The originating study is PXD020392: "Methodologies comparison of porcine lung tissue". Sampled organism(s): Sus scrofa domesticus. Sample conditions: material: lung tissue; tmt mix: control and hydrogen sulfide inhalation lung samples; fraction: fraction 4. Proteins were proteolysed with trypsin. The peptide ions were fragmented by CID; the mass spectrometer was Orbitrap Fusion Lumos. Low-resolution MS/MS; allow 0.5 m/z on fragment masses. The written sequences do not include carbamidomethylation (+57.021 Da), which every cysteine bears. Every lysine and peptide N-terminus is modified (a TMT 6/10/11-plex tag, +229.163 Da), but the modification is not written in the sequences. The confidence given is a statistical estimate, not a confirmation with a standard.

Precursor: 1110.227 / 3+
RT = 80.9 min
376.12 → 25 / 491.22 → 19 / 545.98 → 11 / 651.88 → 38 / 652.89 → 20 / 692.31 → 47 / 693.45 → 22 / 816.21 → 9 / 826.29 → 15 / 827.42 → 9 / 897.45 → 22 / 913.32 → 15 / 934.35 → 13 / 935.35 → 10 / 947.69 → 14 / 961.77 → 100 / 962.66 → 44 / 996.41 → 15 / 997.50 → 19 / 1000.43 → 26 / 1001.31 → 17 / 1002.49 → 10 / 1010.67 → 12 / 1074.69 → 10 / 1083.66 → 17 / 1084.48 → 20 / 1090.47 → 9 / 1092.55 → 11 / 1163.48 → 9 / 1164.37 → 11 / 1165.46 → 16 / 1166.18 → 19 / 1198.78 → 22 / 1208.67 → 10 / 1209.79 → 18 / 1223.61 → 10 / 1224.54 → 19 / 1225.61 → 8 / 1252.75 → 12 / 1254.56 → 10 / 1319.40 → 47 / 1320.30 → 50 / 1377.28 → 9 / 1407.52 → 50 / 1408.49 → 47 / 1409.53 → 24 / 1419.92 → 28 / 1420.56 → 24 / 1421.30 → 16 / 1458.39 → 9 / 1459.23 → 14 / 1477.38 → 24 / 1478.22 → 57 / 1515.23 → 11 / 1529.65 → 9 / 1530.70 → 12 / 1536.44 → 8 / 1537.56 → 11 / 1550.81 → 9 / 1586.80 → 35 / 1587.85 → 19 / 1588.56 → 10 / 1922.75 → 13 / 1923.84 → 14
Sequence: AIYDIERPDLITYEPFYSSGYDDK
Certainty: secure
Alternative assignments: -
Modifications: only the fixed ones
Elemental formula: C148[13C]8H228N30[15N]2O48
Monoisotopic mass: 3327.6593 Da
Intensity explained: 51%
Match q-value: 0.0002
Marked peaks:
y1 376.12
y2 491.22
b7^2 545.98
b9^2 651.88
b4 692.31
b4 M+1 693.45
y5 826.29
y5 M+1 827.42
b13^2 897.45
y6 913.32
b6 934.35
b14^2 961.77
y7 1000.43
y7 M+1 1001.31
b16-H2O^2 1074.69
b16^2 1083.66
b7 1090.47
y8 1163.48
b17^2 1165.46
b18^2 1208.67
y20^2 1319.40
y10 1407.52
y10 M+1 1408.49
b22^2 1419.92
y22^2 1458.39
b23^2 1477.38
y23^2 1515.23